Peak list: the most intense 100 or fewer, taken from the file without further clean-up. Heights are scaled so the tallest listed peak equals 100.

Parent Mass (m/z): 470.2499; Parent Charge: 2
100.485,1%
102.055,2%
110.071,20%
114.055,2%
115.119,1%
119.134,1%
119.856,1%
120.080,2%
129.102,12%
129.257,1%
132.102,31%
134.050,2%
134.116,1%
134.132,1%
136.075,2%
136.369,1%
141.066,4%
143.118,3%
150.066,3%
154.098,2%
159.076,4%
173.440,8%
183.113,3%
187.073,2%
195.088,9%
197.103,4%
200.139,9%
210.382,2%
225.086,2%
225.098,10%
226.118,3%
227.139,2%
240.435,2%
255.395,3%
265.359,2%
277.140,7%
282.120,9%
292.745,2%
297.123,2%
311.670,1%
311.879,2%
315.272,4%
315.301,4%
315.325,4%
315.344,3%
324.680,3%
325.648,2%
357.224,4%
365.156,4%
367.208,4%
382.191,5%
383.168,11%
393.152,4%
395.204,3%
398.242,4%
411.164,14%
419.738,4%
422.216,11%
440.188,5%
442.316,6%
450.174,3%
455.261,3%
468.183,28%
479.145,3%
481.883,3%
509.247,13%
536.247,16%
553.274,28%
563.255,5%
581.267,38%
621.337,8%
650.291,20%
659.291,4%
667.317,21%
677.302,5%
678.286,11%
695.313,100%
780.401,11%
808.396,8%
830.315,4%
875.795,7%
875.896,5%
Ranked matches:
#1 GESHGINII 99%
Chemical formula: C40H66N12O14
Precursor mass error: +3.3 ppm
Share of listed intensity explained: 64%
Cleavages seen: 6 of 8
Protein's organism: Homo sapiens
Observed mass: 938.485 Da
Residues whose order the peaks leave open: G1-E2, S3-H4
Interpreted peaks:
132.102  y1 +I
187.073  b2 +GE
411.164  b4 +SH
468.183  b5 +G
581.267  b6 +I
695.313  b7 +N
808.396  b8 +I
393.152  b4-H2O
450.174  b5-H2O
563.255  b6-H2O
677.302  b7-H2O
678.286  b7-NH3
159.076  a2
383.168  a4
440.188  a5
553.274  a6
667.317  a7
780.401  a8
195.088  int. HG
197.103  int. SH-CO
225.098  int. SH
282.120  int. SHG
395.204  int. SHGI
398.242  int. GINI
422.216  int. HGIN
102.055  immonium E
110.071  immonium H

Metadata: Sample organism: Homo sapiens. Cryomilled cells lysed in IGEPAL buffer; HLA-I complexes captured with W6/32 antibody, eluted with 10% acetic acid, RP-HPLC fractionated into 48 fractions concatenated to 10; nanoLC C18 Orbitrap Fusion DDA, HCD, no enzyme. Note that the peptides were measured with no protease digestion. Tandem mass spectra were obtained on Orbitrap Fusion.